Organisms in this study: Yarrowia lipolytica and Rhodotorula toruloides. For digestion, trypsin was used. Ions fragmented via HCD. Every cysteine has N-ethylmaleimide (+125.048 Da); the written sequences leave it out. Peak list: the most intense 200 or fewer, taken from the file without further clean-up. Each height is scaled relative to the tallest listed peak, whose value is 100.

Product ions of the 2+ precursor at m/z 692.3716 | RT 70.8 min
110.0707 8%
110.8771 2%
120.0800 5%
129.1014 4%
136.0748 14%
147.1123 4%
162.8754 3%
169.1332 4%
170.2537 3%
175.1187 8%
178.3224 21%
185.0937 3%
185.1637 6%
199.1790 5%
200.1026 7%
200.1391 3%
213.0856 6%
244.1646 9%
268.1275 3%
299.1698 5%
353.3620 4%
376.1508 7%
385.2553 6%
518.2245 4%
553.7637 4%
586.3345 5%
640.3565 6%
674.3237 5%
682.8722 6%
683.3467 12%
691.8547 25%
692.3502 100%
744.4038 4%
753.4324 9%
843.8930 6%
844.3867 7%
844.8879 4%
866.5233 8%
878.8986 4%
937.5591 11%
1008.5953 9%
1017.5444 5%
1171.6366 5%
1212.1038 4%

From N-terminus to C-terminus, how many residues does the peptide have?
Number of residues: 12.

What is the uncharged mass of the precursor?
Multiplying (m/z − 1.00728) by 2 gives a neutral mass of 1382.729 Da.

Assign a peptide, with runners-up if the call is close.
PDYAALLQHVTR
How sure: very high

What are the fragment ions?
- 110.0707: imm. H
- 136.0748: imm. Y
- 175.1187: y1
- 185.0937: a2
- 213.0856: b2
- 376.1508: b3
- 518.2245: b5
- 586.3345: y10 2+
- 640.3565: y5
- 744.4038: b7
- 753.4324: y6
- 866.5233: y7
- 937.5591: y8
- 1008.5953: y9